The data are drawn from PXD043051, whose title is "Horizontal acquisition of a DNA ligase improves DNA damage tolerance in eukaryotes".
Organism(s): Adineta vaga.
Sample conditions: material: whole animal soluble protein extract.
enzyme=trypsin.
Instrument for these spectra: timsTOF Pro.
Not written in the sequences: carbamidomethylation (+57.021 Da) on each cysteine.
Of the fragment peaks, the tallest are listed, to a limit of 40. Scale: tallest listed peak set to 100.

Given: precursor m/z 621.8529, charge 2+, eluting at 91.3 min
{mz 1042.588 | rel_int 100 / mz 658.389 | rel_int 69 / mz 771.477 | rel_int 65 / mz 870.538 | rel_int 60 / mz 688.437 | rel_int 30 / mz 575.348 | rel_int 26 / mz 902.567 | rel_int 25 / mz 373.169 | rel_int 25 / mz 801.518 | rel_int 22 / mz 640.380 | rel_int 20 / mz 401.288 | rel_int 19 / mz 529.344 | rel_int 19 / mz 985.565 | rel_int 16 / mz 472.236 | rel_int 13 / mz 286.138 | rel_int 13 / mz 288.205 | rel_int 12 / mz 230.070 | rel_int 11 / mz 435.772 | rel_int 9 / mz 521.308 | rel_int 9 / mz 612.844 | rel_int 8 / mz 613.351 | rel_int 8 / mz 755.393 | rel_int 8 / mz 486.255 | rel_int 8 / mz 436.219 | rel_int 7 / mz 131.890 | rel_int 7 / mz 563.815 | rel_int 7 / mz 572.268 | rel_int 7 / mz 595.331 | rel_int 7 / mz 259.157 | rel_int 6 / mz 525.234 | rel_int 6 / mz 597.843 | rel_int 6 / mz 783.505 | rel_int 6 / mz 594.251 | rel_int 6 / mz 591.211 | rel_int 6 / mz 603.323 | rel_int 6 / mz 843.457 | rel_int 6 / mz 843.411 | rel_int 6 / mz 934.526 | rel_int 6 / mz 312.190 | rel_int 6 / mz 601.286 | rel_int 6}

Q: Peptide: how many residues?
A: Its length is 11 residues.

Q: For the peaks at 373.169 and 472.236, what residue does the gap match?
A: The spacing comes out at 99.067. That corresponds to valine (V), residue mass 99.068.

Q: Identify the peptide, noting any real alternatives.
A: SLGDVLEQLIR, probability 99%

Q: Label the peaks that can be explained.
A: LGD internal at 286.138, y2 at 288.205, b4 at 373.169, y3 at 401.288, y7^2 at 435.772, b5 at 472.236, y4 at 529.344, p-18^2 at 612.844, p-17^2 at 613.351, y5-18 at 640.380, y5 at 658.389, y6 at 771.477, y7 at 870.538, y8 at 985.565, y9 at 1042.588

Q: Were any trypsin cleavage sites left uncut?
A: None present.